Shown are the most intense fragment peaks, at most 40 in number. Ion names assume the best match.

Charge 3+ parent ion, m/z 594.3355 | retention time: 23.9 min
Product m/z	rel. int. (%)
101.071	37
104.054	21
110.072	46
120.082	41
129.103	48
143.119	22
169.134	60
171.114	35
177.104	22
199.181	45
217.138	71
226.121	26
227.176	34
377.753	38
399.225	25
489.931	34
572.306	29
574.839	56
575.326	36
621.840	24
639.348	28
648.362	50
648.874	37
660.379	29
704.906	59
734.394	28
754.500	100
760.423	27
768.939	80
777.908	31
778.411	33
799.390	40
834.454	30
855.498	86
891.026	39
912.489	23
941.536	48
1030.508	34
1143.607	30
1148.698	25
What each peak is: 1030.508 y9, 1143.607 y10 +L, 572.306 y10(2+), 621.840 y11(2+) +V, 734.394 y13(2+) +PQ, 489.931 y13(3+), 777.908 y14(2+) +S, 834.454 y15(2+) +L, 227.176 b2 +IL, 199.181 a2, 101.071 imm. Q, 110.072 imm. H, 778.411 y14(2+) isotope
Candidate peptides:
  ILSPQVLGAEHYQVAR 90%
Molecular formula: C80H129N23O23; Calculated mass: 1779.9632 Da; Cleavages seen: 6 of 15; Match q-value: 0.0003; Protein's organism: Acididesulfobacillus acetoxydans; Order not shown by the fragments: P4-Q5, G8-R16

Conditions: The biological source of the sample is Acididesulfobacillus acetoxydans. Conditions of this sample: strain: DSM 29876; material: cells; medium: anoxic basal medium with glycerol and yeast extract; time: mid-exponential phase; treatment: sulfate as electron acceptor (20 mM sulfate). Cleavage enzyme: trypsin. Recorded with HCD fragmentation (instrument: Orbitrap Exploris 480).